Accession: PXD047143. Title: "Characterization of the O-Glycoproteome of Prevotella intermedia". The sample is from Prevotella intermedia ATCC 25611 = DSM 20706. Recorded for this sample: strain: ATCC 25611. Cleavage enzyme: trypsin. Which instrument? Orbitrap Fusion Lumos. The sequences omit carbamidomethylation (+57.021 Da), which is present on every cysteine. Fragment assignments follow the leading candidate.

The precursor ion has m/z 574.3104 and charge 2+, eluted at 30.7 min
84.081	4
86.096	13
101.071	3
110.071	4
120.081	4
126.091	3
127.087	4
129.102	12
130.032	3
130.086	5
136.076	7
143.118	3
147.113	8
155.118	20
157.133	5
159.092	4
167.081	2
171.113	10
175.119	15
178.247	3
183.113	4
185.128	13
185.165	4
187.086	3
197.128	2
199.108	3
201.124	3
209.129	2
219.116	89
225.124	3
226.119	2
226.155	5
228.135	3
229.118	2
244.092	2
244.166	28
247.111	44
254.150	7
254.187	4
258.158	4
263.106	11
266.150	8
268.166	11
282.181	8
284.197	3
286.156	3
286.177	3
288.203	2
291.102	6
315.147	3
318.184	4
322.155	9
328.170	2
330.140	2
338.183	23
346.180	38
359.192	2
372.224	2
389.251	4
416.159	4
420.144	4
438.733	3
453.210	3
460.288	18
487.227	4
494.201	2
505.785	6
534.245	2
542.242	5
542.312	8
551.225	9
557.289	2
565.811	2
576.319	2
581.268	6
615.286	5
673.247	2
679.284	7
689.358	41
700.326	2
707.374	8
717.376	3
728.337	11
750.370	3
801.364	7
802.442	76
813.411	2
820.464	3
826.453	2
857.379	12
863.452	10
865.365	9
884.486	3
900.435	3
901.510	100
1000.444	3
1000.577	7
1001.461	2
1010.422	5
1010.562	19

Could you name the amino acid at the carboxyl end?
That is arginine (R).

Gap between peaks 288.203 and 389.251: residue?
The two peaks differ by 101.048; this matches threonine (T), residue mass 101.048.

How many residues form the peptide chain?
It contains 10 residues.

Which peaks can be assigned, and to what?
  86.096 imm L/I
  175.119 y1
  183.113 b2-CH4SO
  219.116 a2
  228.135 int LN
  247.111 b2
  268.166 int ATL-H2O
  282.181 b3-CH4SO
  286.177 int ATL
  288.203 y2
  318.184 a3
  328.170 b3-H2O
  346.180 b3
  372.224 y3-NH3
  389.251 y3
  460.288 y4
  542.312 prec-CH4SO 2+
  689.358 y6
  802.442 y7
  884.486 y8-NH3
  901.510 y8
  1000.577 y9

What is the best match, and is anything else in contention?
M(+15.99)VVLNDATLR
Reliability: almost certain, 99%

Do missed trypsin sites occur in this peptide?
Missed cleavages: none.

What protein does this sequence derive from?
DUF4252 domain-containing protein (CTI16_04140, A0A1P8JNH9), residues 44 to 53 (shared; other genes: 9).